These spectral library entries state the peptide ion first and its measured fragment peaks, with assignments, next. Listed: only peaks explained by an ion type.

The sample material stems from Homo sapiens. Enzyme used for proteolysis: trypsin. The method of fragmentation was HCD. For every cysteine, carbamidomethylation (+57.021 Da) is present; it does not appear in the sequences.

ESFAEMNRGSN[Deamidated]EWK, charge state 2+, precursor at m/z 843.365
102.0551 <52> = a(1) | 120.0808 <598> = immonium F | 129.1023 <309> = y(1)-H2O | 130.0863 <212> = y(1)-NH3 |
147.1123 <469> = y(1) | 159.0915 <528> = immonium W | 189.0862 <67> = a(2) | 199.0714 <60> = b(2)-H2O |
201.0875 <41> = int(AE) | 217.0827 <225> = b(2) | 316.1644 <61> = y(2)-NH3 | 333.1917 <999> = y(2) |
346.1382 <267> = b(3)-H2O | 364.1513 <152> = b(3) | 417.1773 <85> = b(4)-H2O | 444.2230 <269> = y(3)-H2O |
462.2356 <332> = y(3) | 577.2617 <164> = y(4) | 661.7982 <63> = y(11)++ | 662.2958 <83> = y(11)++ iso1 |
721.3182 <73> = y(6) | 735.3297 <175> = y(12)++ | 770.3402 <65> = y(13)-NH3++ | 778.8335 <78> = y(13)++ |
779.3420 <88> = y(13)++ iso1 | 834.3564 <575> = prec-H2O++ | 834.8615 <953> = prec-NH3++ | 991.4526 <71> = y(8) |
1105.4858 <50> = y(9)-NH3 | 1109.4633 <87> = b(10) | 1122.4982 <145> = y(9) | 1207.4824 <89> = b(11)-NH3 |
1224.4977 <556> = b(11) | 1251.5424 <201> = y(10) | 1305.5488 <77> = y(11)-NH3 | 1322.5637 <83> = y(11) |
1335.5199 <87> = b(12)-H2O | 1336.5369 <163> = b(12)-NH3 | 1353.5275 <731> = b(12) | 1539.5964 <68> = b(13)
P(correct): 0.99

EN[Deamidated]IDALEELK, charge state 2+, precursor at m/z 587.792
102.0547 <255> = a(1) | 129.1019 <268> = y(1)-H2O | 130.0862 <128> = y(1)-NH3 | 147.1124 <358> = y(1) |
187.0704 <83> = int(DA) | 201.1226 <162> = int(N[Deamidated]I-CO) | 215.1379 <101> = int(LE-CO) | 217.0815 <282> = a(2) |
227.0661 <372> = b(2)-H2O | 229.1178 <276> = int(N[Deamidated]I) | 243.1332 <243> = int(LE) | 245.0765 <398> = b(2) |
259.0913 <200> = int(EE) | 260.1964 <482> = y(2) | 300.1545 <283> = int(IDA) | 314.1714 <70> = int(ALE) |
340.1506 <164> = b(3)-H2O | 344.1431 <75> = int(N[Deamidated]ID) | 371.2285 <238> = y(3)-H2O | 372.1751 <191> = int(LEE) |
389.2379 <245> = y(3) | 429.1960 <173> = int(DALE) | 443.2129 <188> = int(ALEE) | 455.1754 <370> = b(4)-H2O |
500.2729 <144> = y(4)-H2O | 518.2805 <372> = y(4) | 631.3644 <491> = y(5) | 702.4019 <541> = y(6) |
799.4195 <82> = y(7)-H2O | 817.4291 <999> = y(7) | 930.5118 <135> = y(8) | 1045.5372 <93> = y(9)
P(correct): 0.99

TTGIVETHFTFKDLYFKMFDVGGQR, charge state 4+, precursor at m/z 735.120
110.0716 <77> = immonium H | 120.0810 <93> = immonium F | 129.1022 <289> = int(VG-CO) | 136.0754 <75> = immonium Y |
143.1178 <167> = int(GI-CO) | 157.0969 <248> = int(VG) | 159.0761 <80> = int(TG) | 171.1124 <91> = int(GI) |
175.1072 <573> = a(2) | 185.0919 <184> = b(2)-H2O | 203.1024 <390> = b(2) | 229.1183 <63> = int(VE) |
239.1137 <81> = int(TH) | 242.1129 <330> = b(3)-H2O | 260.1234 <184> = b(3) | 270.1811 <59> = int(GIV) |
276.1699 <151> = int(FK) | 345.2130 <193> = a(4) | 373.2093 <96> = b(4) | 417.2193 <240> = y(4) |
516.2887 <569> = y(5) | 519.2637 <97> = y(9)++ | 592.8019 <76> = y(10)++ | 614.2886 <63> = y(6)-NH3 |
631.3155 <296> = y(6) | 674.3288 <84> = y(11)++ | 730.8663 <155> = y(12)++ | 746.0375 <64> = y(18)+++ |
746.3741 <142> = y(18)+++ iso1 | 778.3826 <508> = y(7) | 788.3815 <73> = y(13)++ | 822.7364 <147> = y(20)+++ |
855.7581 <281> = y(21)+++ | 856.0901 <731> = y(21)+++ iso1 | 893.4542 <69> = y(22)+++ | 909.4235 <668> = y(8) |
912.4615 <394> = y(23)+++ | 912.7928 <999> = y(23)+++ iso1 | 976.4913 <94> = y(16)++ | 976.9866 <176> = y(16)++ iso1 |
1037.5189 <275> = y(9) | 1050.0276 <121> = y(17)++ | 1050.5237 <242> = y(17)++ iso1 | 1184.5878 <179> = y(10) |
1347.6561 <79> = y(11)
P(correct): 0.99